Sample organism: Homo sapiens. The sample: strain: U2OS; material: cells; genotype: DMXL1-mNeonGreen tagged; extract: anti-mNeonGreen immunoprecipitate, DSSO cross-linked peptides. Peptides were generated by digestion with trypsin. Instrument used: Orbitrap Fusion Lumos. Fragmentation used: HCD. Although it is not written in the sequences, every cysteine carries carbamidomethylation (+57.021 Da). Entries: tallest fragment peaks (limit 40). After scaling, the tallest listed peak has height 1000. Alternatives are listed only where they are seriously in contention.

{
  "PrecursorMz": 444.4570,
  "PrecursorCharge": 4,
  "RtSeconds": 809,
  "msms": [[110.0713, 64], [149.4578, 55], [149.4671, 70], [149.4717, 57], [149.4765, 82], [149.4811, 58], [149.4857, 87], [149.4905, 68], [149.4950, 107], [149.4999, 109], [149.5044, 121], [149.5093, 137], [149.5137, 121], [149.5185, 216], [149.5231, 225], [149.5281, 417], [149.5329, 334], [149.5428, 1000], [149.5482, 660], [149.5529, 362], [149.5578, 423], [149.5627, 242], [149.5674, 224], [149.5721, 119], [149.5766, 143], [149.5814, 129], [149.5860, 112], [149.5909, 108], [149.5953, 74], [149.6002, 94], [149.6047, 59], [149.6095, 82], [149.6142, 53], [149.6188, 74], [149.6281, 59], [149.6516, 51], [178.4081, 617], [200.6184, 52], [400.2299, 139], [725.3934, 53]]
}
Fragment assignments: none
Proposed peptide: unidentified